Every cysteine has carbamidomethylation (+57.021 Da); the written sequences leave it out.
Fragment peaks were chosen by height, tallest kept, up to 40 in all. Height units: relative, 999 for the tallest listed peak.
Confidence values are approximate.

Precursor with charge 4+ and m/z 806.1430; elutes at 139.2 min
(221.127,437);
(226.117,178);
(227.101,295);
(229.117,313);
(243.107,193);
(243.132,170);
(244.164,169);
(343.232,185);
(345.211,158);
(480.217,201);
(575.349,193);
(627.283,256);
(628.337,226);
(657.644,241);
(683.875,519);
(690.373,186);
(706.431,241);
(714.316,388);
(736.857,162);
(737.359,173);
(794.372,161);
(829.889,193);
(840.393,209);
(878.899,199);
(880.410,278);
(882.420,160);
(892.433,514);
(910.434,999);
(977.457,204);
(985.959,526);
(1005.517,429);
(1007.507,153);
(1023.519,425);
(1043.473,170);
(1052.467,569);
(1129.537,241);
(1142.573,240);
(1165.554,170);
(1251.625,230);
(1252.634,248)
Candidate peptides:
1. DQVHFSPVILDPNTAN(deam)GCLHLSDDLTSVR: very high, 98%
Mods: deamidation on N16; Mass error: -0.9 ppm; Intensity explained: 64%; Cleavages seen: 17 of 28; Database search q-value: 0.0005; Species: Sparus aurata; Observed mass: 3220.543 Da; Residues the ladder does not order: D1-H4, P7-V8, P12-N13, G17-C18, S22-D23, L25-R29
Peak annotations:
m/z 575.35: y5
m/z 690.37: y6
m/z 892.43: y8
m/z 1005.52: y9
m/z 1142.57: y10
m/z 628.34: y11^2+
m/z 736.86: y13^2+
m/z 794.37: y14^2+
m/z 829.89: y15^2+
m/z 880.41: y16^2+
m/z 985.96: y18^2+
m/z 657.64: y18^3+
m/z 1043.47: y19^2+
m/z 480.22: b4
m/z 627.28: b5
m/z 714.32: b6
m/z 910.43: b8
m/z 1023.52: b9
m/z 1251.63: b11
m/z 1165.55: b21^2+
m/z 977.46: y18-17^2+
m/z 229.12: internal LD
m/z 737.36: y13^2+ isotope
m/z 1252.63: b11 isotope

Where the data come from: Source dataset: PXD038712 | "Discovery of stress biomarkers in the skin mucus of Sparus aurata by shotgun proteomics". Material from Sparus aurata was analysed. Skin mucus diluted, solubilised with DTT/EDTA buffer, cleaned up with a 2D clean-up kit, SP3 preparation, trypsin/LysC digestion; nanoLC C18 (50 cm) on Q Exactive, positive DDA top-10 HCD. Recorded for this sample: material: skin mucus; treatment: hypoxia. The peptides result from digestion with trypsin. Which instrument? Q Exactive.